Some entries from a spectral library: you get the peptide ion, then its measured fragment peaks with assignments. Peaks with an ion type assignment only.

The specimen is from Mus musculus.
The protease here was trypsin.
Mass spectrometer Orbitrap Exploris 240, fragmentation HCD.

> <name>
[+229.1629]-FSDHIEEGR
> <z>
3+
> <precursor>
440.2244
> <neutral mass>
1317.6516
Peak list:
716.3510	0.07 "b(4)"
603.3087	0.14 "y(5)"
579.2968	0.56 "b(3)"
490.2248	0.26 "y(4)"
472.2146	0.06 "y(4)-H2O"
464.2697	0.04 "b(2)"
361.1824	0.08 "y(3)"
358.6808	0.08 "b(4)^2+"
232.1400	0.11 "y(2)"
230.1697	0.26 "tag ion"
175.1186	0.49 "y(1)"
158.0923	0.09 "y(1)-NH3"
120.0806	0.24 "imm(F)"
112.0868	0.07 "imm(R-NH3)"
110.0711	1.00 "imm(H)"
Assignment confidence: 0.99

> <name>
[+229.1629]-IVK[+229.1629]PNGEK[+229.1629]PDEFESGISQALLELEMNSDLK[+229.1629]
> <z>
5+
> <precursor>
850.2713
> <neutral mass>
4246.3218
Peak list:
1358.2552	0.14 "b(19)^2+ isotope"
1357.7545	0.07 "b(19)^2+"
1214.6920	0.09 "b(16)^2+"
1178.6304	0.08 "y(8)"
1158.6478	0.10 "b(15)^2+ isotope"
1158.1509	0.07 "b(15)^2+"
1065.5441	0.18 "y(7)"
1048.5128	0.08 "y(7)-NH3"
943.1986	0.27 "b(20)^3+"
936.5017	0.28 "y(6)"
919.4738	0.09 "y(6)-NH3"
905.5038	1.00 "b(19)^3+"
883.5438	0.07 "b(10)^2+"
881.8245	0.66 "b(18)^3+"
839.1393	0.37 "b(17)^3+"
810.1282	0.51 "b(16)^3+"
805.4617	0.47 "y(5)"
788.4360	0.15 "y(5)-NH3"
787.4513	0.06 "y(5)-H2O"
777.5056	0.06 "b(8)^2+"
772.4327	0.75 "b(15)^3+"
753.4259	0.10 "b(14)^3+"
724.4141	0.16 "b(13)^3+"
691.4184	0.35 "y(4)"
681.4029	0.09 "b(12)^3+"
632.3770	0.08 "b(11)^3+"
604.3865	0.32 "y(3)"
589.3635	0.12 "b(10)^3+"
518.6705	0.17 "b(8)^3+"
489.3596	0.44 "y(2)"
376.2755	0.51 "y(1)"
243.1336	0.18 "internal LE"
230.1697	0.23 "tag ion"
216.0977	0.12 "internal SQ"
215.1386	0.13 "internal LE-CO"
120.0807	0.14 "imm(F)"
Assignment confidence: 0.99

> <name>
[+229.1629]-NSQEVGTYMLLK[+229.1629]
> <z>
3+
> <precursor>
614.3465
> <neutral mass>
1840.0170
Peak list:
945.4835	0.16 "b(7)"
927.4724	0.20 "b(7)-H2O"
844.4359	0.12 "b(6)"
787.4110	0.11 "b(5)"
733.4844	0.13 "y(4)"
688.3442	0.34 "b(4)"
602.4434	0.27 "y(3)"
559.3031	0.11 "b(3)"
489.3595	0.50 "y(2)"
376.2754	0.94 "y(1)"
230.1696	0.76 "tag ion"
136.0755	1.00 "imm(Y)"
Assignment confidence: 0.99

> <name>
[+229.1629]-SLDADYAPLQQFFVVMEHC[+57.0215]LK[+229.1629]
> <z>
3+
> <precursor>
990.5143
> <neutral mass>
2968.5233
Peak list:
1539.7988	0.05 "y(10) isotope"
1538.8044	0.04 "y(10)"
1392.7383	0.08 "y(9) isotope"
1391.7438	0.07 "y(9)"
1303.6737	0.08 "b(10)"
1244.6660	0.09 "y(8)"
1175.6140	0.12 "b(9)"
1145.6002	0.15 "y(7)"
1062.5334	0.03 "b(8)"
1046.5317	0.25 "y(6)"
965.4770	1.00 "b(7)"
937.4834	0.08 "a(7)"
915.4880	0.18 "y(5)"
897.4813	0.04 "y(5)-H2O"
894.4393	0.33 "b(6)"
866.4506	0.04 "a(6)"
786.4499	0.23 "y(4)"
731.3762	0.55 "b(5)"
696.3732	0.03 "y(9)^2+"
649.3898	0.24 "y(3)"
616.3506	0.04 "b(4)"
614.3267	0.04 "y(8)-NH3^2+"
573.3042	0.04 "y(7)^2+"
545.3122	0.13 "b(3)"
523.7704	0.03 "y(6)^2+"
489.3589	0.20 "y(2)"
467.2606	0.16 "internal PLQQ"
423.2019	0.03 "internal QFF"
393.7282	0.08 "y(4)^2+"
376.2753	0.25 "y(1)"
339.2022	0.24 "internal PLQ"
317.2026	0.05 "b(1)"
276.1346	0.04 "internal QF"
267.1089	0.04 "internal EH"
257.1243	0.12 "internal QQ"
247.1434	0.04 "internal FV"
230.1695	0.21 "tag ion"
211.1443	0.09 "internal PL"
183.1490	0.11 "internal PL-CO"
136.0756	0.26 "imm(Y)"
120.0806	0.32 "imm(F)"
110.0712	0.17 "imm(H)"
Assignment confidence: 0.99

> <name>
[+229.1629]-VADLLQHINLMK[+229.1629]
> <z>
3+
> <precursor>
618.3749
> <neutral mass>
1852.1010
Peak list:
984.5842	0.05 "y(6)"
869.5280	0.51 "b(6)"
847.5247	0.17 "y(5)"
841.5311	0.07 "a(6)"
830.5021	0.02 "y(5)-NH3"
741.4692	0.37 "b(5)"
734.4418	0.46 "y(4)"
717.4167	0.04 "y(4)-NH3"
713.4753	0.04 "a(5)"
628.3853	0.41 "b(4)"
620.3996	0.14 "y(3)"
600.3907	0.04 "a(4)"
560.3372	0.02 "b(8)^2+"
515.3017	0.33 "b(3)"
507.3154	0.21 "y(2)"
503.7966	0.10 "b(7)^2+"
495.2858	0.02 "b(7)-NH3^2+"
492.7940	0.02 "y(6)^2+"
400.2746	0.04 "b(2)"
376.2750	0.38 "y(1)"
329.2382	0.04 "b(1)"
301.2430	0.02 "a(1)"
251.1498	0.05 "internal HI"
230.1695	0.37 "tag ion"
228.1342	0.04 "internal IN"
223.1548	0.08 "internal HI-CO"
110.0710	1.00 "imm(H)"
Assignment confidence: 0.99

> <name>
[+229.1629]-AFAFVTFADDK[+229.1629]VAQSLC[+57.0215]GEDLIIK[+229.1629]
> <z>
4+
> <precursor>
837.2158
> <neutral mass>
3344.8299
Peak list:
1316.1619	0.13 "b(20)^2+"
1314.6566	0.06 "b(10)"
1199.6274	0.05 "b(9)"
1176.6494	0.06 "y(8)"
1085.6011	0.09 "b(16)^2+"
1084.6047	0.03 "b(8)"
1076.5953	0.08 "b(16)-H2O^2+"
1029.0590	0.15 "b(15)^2+"
1020.0529	0.11 "b(15)-H2O^2+"
1016.6196	0.08 "y(7)"
1013.5632	0.03 "b(7)"
985.5422	0.23 "b(14)^2+"
976.5330	0.03 "b(14)-H2O^2+"
959.5950	0.03 "y(6)"
921.5132	0.24 "b(13)^2+"
885.9948	0.27 "b(12)^2+"
866.4971	0.15 "b(6)"
848.4860	0.10 "b(6)-H2O"
830.5538	0.10 "y(5)"
765.4495	0.20 "b(5)"
715.5269	0.11 "y(4)"
687.3886	0.03 "internal DDK[+229.1629]V"
666.3808	0.26 "b(4)"
659.3547	0.02 "internal ADDK[+229.1629]"
602.4437	0.44 "y(3)"
588.3188	0.03 "internal DDK[+229.1629]"
519.3124	0.14 "b(3)"
489.3596	1.00 "y(2)"
462.1287	0.15 "internal C[+57.0215]GED"
448.2755	0.06 "b(2)"
376.2754	0.47 "y(1)"
347.1016	0.07 "internal C[+57.0215]GE"
302.0980	0.05 "internal ADD"
301.2067	0.05 "b(1)"
274.1216	0.02 "internal LC[+57.0215]"
230.1696	0.21 "tag ion"
218.0591	0.05 "internal C[+57.0215]G"
201.1229	0.04 "internal VT"
187.0710	0.03 "internal AD"
183.1123	0.02 "internal VT-H2O"
133.0428	0.11 "imm(C(cam))"
120.0806	0.24 "imm(F)"
Assignment confidence: 0.99